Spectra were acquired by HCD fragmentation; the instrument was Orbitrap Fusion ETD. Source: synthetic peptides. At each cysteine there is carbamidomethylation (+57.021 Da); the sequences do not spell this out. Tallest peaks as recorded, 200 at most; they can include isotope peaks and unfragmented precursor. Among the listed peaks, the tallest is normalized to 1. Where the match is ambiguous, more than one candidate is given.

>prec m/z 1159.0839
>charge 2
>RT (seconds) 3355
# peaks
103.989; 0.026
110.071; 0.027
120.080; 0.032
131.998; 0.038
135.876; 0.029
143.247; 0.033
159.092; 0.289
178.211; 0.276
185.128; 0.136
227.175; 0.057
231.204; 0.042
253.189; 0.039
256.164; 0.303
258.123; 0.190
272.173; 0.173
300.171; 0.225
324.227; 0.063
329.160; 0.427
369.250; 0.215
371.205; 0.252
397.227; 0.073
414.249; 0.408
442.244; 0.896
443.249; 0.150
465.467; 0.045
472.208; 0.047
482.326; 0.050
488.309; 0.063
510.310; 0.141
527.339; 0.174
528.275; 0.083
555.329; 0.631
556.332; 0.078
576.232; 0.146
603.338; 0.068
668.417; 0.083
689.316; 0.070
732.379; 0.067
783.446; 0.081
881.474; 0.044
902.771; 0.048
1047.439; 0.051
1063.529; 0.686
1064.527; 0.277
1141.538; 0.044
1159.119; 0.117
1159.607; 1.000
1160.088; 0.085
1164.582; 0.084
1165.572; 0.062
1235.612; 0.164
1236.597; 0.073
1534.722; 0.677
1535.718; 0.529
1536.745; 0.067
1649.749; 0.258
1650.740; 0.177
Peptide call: IAAWLIDPSDATPSFEDLVEK
Estimated probability: 99%
Modifications: none
Chemical formula: C106H161N23O35
Theoretical neutral mass: 2316.1525 Da
Explained intensity: 77%
Backbone bonds with an ion: 12 of 20
Observed mass: 2316.153 Da
Fragment matches:
- imm(F), 120.080
- imm(W), 159.092
- b2+, 185.128
- internal LI, 227.175
- b3+, 256.164
- internal AW, 258.123
- internal WL-CO, 272.173
- internal WL, 300.171
- internal AAW, 329.160
- internal AWL, 371.205
- a4+, 414.249
- b4+, 442.244
- b4+ isotope, 443.249
- internal PSDAT, 472.208
- y4+, 488.309
- a5+, 527.339
- internal WLID, 528.275
- b5+, 555.329
- b5+ isotope, 556.332
- internal PSFED, 576.232
- y5+, 603.338
- b6+, 668.417
- internal PSFEDL, 689.316
- y6+, 732.379
- b7+, 783.446
- y9+, 1063.529
- y9+ isotope, 1064.527
- y10+, 1164.582
- y10+ isotope, 1165.572
- y11+, 1235.612
- y11+ isotope, 1236.597
- y14+, 1534.722
- y14+ isotope, 1535.718
- y14+ 2nd isotope, 1536.745
- y15+, 1649.749
- y15+ isotope, 1650.740